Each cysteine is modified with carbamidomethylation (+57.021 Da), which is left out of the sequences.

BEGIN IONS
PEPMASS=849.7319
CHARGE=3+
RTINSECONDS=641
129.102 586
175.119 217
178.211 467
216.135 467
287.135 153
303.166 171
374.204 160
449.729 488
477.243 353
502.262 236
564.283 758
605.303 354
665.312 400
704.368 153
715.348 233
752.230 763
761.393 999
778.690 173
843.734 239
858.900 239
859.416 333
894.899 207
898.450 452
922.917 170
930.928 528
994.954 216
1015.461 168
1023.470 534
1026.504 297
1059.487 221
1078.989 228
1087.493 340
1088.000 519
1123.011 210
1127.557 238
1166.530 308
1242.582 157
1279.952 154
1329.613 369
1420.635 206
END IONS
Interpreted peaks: y1 = 175.119; b2 = 216.135; internal SAGA = 287.135; b3 = 303.166; b4 = 374.204; y9 2+ = 449.729; y5 = 477.243; b6 = 502.262; y12 2+ = 564.283; y6 = 605.303; y14 2+ = 665.312; y7 = 704.368; y8 = 761.393; precursor-H2O 3+ = 843.734; y18 2+ = 858.900; y9 = 898.450; y20 2+ = 930.928; y21 2+ = 994.954; y22 2+ = 1023.470; y11 = 1026.504; y24-NH3 2+ = 1078.989; y24 2+ = 1087.493; y24 2+ iso1 = 1088.000; y25 2+ = 1123.011; y12 = 1127.557; y26 2+ = 1166.530; y13 = 1242.582; y14 = 1329.613; b16 = 1420.635
Likeliest peptide: SKSAGAGQGSSNSVSDTGAHGVQGSSAR (0.99)
Modifications: none | Theoretical neutral mass: 2546.1705 Da | Precursor error: +1.3 ppm | Share of listed intensity explained: 74% | Protein: Histone-lysine N-methyltransferase SETD5 (SETD5, Q9C0A6) | Location: 1094-1121 | Taxon: Homo sapiens | Precursor neutral mass: 2546.174 Da

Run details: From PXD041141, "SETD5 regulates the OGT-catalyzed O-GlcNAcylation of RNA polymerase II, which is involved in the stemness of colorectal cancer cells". Sampled organism(s): Homo sapiens. Sample details: material: cells; genotype: overexpression of Flag-tagged SETD5 and OGT; treatment: Thiamet-G (OGA inhibitor); extract: anti-FLAG immunoprecipitation, SETD5 gel band in-gel tryptic digest. The protease used was trypsin. The spectra come from Orbitrap Fusion Lumos, and fragmentation was by HCD.